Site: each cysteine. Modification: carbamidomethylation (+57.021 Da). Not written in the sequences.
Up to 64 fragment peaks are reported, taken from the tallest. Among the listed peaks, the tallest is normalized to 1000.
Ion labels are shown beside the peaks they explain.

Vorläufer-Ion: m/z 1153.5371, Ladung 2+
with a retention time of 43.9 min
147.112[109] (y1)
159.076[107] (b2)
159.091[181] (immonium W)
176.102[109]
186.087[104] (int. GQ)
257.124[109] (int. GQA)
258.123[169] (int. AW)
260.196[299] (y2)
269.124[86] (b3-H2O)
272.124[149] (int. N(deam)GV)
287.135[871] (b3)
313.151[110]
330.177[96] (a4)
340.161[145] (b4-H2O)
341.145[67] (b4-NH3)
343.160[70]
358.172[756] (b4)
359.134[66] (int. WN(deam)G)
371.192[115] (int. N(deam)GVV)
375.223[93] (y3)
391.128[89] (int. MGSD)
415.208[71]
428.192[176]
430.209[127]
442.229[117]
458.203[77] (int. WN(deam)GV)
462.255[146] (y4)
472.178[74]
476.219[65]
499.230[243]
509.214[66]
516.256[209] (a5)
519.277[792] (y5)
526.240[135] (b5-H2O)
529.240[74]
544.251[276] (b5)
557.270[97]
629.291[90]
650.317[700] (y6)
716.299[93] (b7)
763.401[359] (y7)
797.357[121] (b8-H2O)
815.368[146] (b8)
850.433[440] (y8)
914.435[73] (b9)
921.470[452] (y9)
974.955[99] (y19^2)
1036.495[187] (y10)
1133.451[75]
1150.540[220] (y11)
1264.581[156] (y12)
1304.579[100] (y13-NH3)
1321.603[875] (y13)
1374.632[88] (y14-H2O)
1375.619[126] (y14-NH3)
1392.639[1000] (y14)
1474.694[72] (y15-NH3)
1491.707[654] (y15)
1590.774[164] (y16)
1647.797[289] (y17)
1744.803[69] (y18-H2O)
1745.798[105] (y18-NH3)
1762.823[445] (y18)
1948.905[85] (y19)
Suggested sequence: TGQAWN(deam)GVVAGNNDASLMGSDIK - 99%
Mods: deamidation on N6; Molecular formula: C96H152N28O36S; Calculated monoisotopic mass: 2305.0645 Da; Precursor error: -2.1 ppm; Intensity explained: 89%; Backbone bonds with an ion: 21 of 22; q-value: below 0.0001; Measured neutral mass: 2305.060 Da

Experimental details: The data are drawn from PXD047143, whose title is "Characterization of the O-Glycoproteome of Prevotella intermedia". Species sampled: Prevotella intermedia ATCC 25611 = DSM 20706. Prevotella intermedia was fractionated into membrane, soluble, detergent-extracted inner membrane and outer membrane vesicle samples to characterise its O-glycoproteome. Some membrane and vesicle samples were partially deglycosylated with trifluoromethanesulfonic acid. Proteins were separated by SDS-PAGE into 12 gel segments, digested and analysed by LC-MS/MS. Sample details: strain: ATCC 25611. The peptides come from proteins digested with trypsin. Instrument: Orbitrap Fusion Lumos.